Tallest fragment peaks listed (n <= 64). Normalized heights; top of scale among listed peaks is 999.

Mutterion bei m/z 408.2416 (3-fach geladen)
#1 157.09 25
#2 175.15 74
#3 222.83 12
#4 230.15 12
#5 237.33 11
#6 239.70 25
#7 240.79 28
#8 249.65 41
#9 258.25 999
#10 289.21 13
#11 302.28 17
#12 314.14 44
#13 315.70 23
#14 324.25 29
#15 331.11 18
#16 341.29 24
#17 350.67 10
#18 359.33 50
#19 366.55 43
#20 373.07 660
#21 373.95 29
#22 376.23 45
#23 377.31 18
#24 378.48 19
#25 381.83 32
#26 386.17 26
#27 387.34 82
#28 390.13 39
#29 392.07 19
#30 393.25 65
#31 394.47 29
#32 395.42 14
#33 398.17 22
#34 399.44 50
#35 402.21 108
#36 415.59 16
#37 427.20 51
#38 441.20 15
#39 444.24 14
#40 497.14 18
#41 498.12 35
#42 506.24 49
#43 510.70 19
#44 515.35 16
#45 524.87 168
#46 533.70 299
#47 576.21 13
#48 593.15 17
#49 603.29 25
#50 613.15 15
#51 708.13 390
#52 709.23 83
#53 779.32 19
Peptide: [TMT6plex]-YISDALRR
Reliability: near certain
PTMs: a TMT 6/10/11-plex tag on the N-terminus
Theoretical neutral mass: 1221.7033 Da
Bond coverage: 5 of 7
Protein's organism: Mus musculus
Precursor neutral mass: 1221.703 Da
Order not shown by the fragments: A5-R7
Fragment annotation:
- 175.15: y1
- 258.25: y4^2+
- 315.70: y5^2+
- 359.33: y6^2+
- 393.25: b1
- 506.24: b2
- 708.13: b4
- 524.87: b7^2+
- 314.14: y2-NH3
- 402.21: p-H2O^3+
- 709.23: b4 M+1

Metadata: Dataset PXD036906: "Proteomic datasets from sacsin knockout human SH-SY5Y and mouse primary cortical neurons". The sample is from Mus musculus. Proteolytic enzyme: trypsin. Dissociation method: CID. Fragments were measured at unit resolution, so match them within 0.5 m/z.